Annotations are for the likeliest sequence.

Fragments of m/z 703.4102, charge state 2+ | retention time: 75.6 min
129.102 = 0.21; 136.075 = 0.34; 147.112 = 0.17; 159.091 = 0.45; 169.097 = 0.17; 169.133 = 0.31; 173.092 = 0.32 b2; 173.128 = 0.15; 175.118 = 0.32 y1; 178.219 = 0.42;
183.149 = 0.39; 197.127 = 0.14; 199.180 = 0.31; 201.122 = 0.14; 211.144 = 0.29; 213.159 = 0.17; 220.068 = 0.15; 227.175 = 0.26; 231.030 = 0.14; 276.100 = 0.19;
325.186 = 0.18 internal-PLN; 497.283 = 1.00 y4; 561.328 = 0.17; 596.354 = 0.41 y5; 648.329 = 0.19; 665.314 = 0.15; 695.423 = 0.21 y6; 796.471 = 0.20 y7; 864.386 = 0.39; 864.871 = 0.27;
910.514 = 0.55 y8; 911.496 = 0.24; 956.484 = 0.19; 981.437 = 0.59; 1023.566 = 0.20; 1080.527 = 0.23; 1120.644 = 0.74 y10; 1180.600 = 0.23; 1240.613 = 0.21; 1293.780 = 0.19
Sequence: TALPLNTVVPPQR - 99%
PTMs: none
Precursor mass error: -2.2 ppm
Share of listed intensity explained: 34%
Cleavages seen: 8 of 12
Protein: Translocon-associated protein subunit alpha (SSR1, P43307)
Residues: 138-150
Organism: Homo sapiens
Neutral mass: 1404.806 Da
Residues whose order the peaks leave open: T1-A2, P4-L5, P10-Q12

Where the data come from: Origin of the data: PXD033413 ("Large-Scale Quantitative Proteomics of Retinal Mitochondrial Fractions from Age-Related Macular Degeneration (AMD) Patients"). Biological source: Homo sapiens. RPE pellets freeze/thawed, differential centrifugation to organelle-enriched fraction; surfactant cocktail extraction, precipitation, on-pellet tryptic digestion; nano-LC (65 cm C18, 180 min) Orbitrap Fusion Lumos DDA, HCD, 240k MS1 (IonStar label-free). Experimental condition: material: retinal pigment epithelium, organelle-enriched fraction; clinical group: no AMD (Minnesota Grading System stage 1). Proteolysis: trypsin. Recorded on Orbitrap Fusion Lumos.